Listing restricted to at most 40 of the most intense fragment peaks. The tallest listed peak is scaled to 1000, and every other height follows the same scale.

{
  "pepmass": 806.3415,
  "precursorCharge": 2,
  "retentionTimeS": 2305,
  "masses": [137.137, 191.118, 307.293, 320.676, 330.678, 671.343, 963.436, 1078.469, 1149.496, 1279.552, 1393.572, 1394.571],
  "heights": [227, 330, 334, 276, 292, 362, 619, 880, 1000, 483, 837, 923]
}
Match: FADEADYEFWYR, probability 0.90
Modifications: none
Calculated mass: 1610.6678 Da
Precursor error: +0.4 ppm
Explained intensity: 70%
Cleavages seen: 4 of 11
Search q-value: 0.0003
Source protein: N-acetyl-gamma-glutamyl-phosphate reductase (argC, A0A0D8FPY4)
Location: 101-112
Observed mass: 1610.668 Da
Stretches of unproven order: F1-A2, D3-E4, Y7-R12
Labelled peaks: 191.12 -> a2, 963.44 -> y6, 1078.47 -> y7, 1149.50 -> y8, 1393.57 -> y10, 1394.57 -> y10 M+1

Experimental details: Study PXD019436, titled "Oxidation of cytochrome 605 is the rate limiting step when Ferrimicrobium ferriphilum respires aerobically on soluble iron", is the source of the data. Species: Ferrimicrobium acidiphilum DSM 19497. Sample details: strain: DSM 19497; material: cells. Cleavage enzyme: trypsin. Peptides were fragmented with HCD and the spectra were recorded on Orbitrap Fusion.